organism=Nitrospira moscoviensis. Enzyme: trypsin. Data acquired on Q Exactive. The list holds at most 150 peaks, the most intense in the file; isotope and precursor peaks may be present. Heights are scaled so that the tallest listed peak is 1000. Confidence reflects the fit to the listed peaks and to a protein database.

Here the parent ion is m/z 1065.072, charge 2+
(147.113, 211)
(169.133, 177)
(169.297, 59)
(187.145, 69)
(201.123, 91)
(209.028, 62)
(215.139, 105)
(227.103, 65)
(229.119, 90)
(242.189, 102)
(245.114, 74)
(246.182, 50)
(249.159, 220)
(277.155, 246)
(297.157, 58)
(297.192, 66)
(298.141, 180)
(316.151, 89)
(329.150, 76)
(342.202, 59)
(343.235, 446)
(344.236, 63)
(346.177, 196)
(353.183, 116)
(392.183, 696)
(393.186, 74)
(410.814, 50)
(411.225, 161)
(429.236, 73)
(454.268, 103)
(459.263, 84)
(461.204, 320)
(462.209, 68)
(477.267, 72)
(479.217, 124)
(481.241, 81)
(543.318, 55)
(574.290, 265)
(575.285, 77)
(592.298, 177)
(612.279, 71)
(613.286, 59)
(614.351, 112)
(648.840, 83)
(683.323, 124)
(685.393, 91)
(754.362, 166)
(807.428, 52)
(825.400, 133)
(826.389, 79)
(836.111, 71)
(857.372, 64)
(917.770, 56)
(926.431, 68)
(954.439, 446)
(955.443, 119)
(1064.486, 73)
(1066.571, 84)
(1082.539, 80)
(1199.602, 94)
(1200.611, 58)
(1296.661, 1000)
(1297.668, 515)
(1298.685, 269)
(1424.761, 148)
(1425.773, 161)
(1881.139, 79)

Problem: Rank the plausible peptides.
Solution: YLDLSIKPPSAQMAAAEPVK [highly likely]

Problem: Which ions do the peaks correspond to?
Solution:
147.113	y(1)
201.123	int(LS)
227.103	int(EP)
229.119	int(LD)
242.189	int(IK)
246.182	y(2)
249.159	a(2)
277.155	b(2)
298.141	int(AEP)
316.151	int(DLS)
342.202	int(LDL)
343.235	y(3)
344.236	y(3) 13C
353.183	int(PPSA)
392.183	b(3)
393.186	b(3) 13C
429.236	int(LDLS)
454.268	y(4)-H2O
481.241	int(PPSAQ)
543.318	y(5)
574.290	b(5)-H2O
592.298	b(5)
612.279	int(PPSAQM)
613.286	int(PPSAQM) 13C
614.351	y(6)
648.840	y(13)^2
685.393	y(7)
1199.602	y(12)
1200.611	y(12) 13C
1296.661	y(13)
1297.668	y(13) 13C
1424.761	y(14)
1425.773	y(14) 13C

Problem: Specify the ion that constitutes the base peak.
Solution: m/z 1296.661 is y(13): the last 13 residues (PPSAQMAAAEPVK), charge 1+.

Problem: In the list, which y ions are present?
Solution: y1, y2, y3, y5, y6, y7, y12, y13 and y14.